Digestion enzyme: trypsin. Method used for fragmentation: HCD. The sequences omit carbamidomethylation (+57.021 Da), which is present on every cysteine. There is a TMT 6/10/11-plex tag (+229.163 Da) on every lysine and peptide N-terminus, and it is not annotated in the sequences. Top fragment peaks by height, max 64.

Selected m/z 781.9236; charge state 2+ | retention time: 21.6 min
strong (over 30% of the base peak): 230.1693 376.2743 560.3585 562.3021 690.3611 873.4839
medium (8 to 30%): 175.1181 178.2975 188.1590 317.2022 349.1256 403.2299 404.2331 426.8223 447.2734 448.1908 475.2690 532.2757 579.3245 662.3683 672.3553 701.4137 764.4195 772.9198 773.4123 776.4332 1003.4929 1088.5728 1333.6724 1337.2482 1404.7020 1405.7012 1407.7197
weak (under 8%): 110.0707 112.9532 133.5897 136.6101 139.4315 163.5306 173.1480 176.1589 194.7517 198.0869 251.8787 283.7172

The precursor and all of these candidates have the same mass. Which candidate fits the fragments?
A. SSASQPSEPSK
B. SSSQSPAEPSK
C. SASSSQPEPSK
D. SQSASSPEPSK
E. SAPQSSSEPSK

A; SSASQPSEPSK. Ion matches (b and y): 11 for A, 5 for B, 7 for C, 6 for D and 5 for E.

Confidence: 0.99
Annotation:
- tag ion, 230.1693
- b1, 317.2022
- y1, 376.2743
- b2, 404.2331
- a3, 447.2734
- b3, 475.2690
- y3, 560.3585
- b4, 562.3021
- a5, 662.3683
- b5-H2O, 672.3553
- b5, 690.3611
- parent-H2O++, 772.9198
- parent-NH3++, 773.4123
- y5, 776.4332
- y6, 873.4839
- b8, 1003.4929
- y8, 1088.5728